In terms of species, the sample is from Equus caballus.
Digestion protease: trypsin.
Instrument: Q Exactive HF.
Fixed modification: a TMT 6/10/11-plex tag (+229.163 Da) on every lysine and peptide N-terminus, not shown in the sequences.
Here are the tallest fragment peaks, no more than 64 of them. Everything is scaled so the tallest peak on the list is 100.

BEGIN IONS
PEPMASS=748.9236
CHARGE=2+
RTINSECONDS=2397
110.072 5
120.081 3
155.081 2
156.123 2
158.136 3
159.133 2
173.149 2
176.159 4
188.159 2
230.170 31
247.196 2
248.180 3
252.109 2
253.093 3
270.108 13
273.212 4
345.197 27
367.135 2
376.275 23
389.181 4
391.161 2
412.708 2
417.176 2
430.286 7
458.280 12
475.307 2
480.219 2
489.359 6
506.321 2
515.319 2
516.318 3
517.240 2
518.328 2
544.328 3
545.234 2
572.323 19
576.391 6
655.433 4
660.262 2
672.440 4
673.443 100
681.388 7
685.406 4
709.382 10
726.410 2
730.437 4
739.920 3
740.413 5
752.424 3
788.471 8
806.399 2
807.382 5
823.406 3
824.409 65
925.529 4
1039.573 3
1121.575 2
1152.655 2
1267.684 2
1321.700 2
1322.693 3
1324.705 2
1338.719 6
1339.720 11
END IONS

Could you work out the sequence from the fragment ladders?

The precursor ion (m/z 748.9236, charge 2+) has a neutral mass of 1495.833 Da.

Stepping through the y ions from the C-terminus, beginning from water plus a proton (19.018):
y1 376.275: +357.257 = K(+229.16)
y2 489.359: +113.084 = L/I
y3 576.391: +87.032 = S
y4 673.443: +97.052 = P
y5 788.471: +115.028 = D
y6 925.529: +137.058 = H
y7 1039.573: +114.044 = N
y8 1152.655: +113.082 = L/I
Step from the last y ion to MH+: 344.18 = D with the terminal +229.16

The b series goes from the N-terminus, and its starting value is a proton (1.007):
b1 345.197: +344.190 = D with the terminal +229.16
b2 458.280: +113.083 = L/I
b3 572.323: +114.043 = N
b4 709.382: +137.059 = H
b5 824.409: +115.027 = D
b? 1121.575: +297.166 = residues not identified by this step
What remains between the final b ion and the whole peptide (MH+, less water)? 357.25 = K(+229.16)

Spectrum assigned to DINHDPSLK (calc. 1495.840 Da). The masses do not tell L from I, so that choice is not read from the ladders.

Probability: 99%
Matched peaks: [(376.28, "y(1)"), (489.36, "y(2)"), (576.39, "y(3)"), (673.44, "y(4)"), (788.47, "y(5)"), (925.53, "y(6)"), (1039.57, "y(7)"), (1152.66, "y(8)"), (345.20, "b(1)"), (458.28, "b(2)"), (572.32, "b(3)"), (709.38, "b(4)"), (824.41, "b(5)"), (412.71, "b(5)++"), (1121.58, "b(8)"), (655.43, "y(4)-H2O"), (806.40, "b(5)-H2O"), (807.38, "b(5)-NH3"), (430.29, "a(2)"), (544.33, "a(3)"), (681.39, "a(4)"), (739.92, "parent-H2O++"), (740.41, "parent-NH3++"), (252.11, "int. NH"), (253.09, "int. HD"), (367.14, "int. NHD"), (480.22, "int. INHD"), (110.07, "imm(H)"), (230.17, "cleaved tag")]